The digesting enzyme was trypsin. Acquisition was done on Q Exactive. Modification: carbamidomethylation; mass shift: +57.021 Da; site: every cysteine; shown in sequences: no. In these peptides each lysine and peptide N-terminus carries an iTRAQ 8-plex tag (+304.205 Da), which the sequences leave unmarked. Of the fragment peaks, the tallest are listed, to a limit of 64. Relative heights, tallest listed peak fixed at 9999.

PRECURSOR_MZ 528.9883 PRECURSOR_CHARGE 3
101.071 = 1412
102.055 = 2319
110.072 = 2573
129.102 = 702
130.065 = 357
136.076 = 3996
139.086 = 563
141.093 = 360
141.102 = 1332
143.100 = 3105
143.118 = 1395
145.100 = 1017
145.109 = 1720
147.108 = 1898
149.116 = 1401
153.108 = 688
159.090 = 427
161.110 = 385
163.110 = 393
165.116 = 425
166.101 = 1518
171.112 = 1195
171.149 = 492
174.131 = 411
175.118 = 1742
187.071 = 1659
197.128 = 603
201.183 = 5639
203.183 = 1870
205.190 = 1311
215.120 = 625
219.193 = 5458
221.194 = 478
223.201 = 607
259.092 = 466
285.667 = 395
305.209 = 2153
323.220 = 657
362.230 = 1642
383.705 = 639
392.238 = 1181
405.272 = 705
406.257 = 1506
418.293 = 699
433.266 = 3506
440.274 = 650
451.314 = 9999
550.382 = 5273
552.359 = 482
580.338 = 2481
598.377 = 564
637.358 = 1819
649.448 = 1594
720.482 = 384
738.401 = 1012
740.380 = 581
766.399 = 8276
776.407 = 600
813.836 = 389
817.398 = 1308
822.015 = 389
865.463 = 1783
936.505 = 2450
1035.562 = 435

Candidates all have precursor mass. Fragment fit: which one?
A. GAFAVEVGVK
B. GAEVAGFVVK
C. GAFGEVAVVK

C.

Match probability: 0.99
Assignments: y1 (451.314); b5 (766.399); y2 (550.382); b2 (433.266); b3 (580.338); b7 (936.505); imm E (102.055); intact tag (305.209); b4 (637.358); b6 (865.463); b1 (362.230); y3 (649.448); a5 (738.401); a2 (405.272); b8 (1035.562); y4 (720.482)